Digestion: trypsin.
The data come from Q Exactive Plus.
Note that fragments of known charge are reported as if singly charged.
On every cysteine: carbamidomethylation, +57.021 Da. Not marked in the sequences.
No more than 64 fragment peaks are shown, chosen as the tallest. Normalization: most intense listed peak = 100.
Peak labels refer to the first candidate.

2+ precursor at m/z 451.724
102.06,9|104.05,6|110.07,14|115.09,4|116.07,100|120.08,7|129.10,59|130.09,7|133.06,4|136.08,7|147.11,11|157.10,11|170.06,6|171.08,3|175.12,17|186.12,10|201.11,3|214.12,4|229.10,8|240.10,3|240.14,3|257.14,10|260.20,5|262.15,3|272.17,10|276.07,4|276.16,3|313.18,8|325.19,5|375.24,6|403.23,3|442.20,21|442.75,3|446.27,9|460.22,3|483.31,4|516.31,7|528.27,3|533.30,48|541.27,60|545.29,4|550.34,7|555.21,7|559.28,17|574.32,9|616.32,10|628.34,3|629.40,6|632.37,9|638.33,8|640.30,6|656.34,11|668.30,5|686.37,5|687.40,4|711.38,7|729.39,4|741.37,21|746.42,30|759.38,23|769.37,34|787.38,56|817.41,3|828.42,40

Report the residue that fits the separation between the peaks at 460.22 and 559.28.
The spacing of 99.06 matches valine (V), whose residue mass is 99.07.

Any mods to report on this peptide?
None to report.

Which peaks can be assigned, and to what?
y1 = 116.07, y6 = 686.37, b4 = 460.22, b5 = 559.28, b6 = 656.34, b7 = 787.38, y2-H2O = 229.10, b4-H2O = 442.20, b5-H2O = 541.27, b6-H2O = 638.33, b7-H2O = 769.37, a1 = 102.06, a6 = 628.34, a7 = 759.38, M immonium = 104.05

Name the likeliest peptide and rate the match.
ESSRVPMP
Reliability: highly likely, 95%
Competing matches: none in contention

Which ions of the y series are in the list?
y1 and y6.

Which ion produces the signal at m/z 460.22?
The peak at m/z 460.22 is b4: the first 4 residues (ESSR), charge 1+.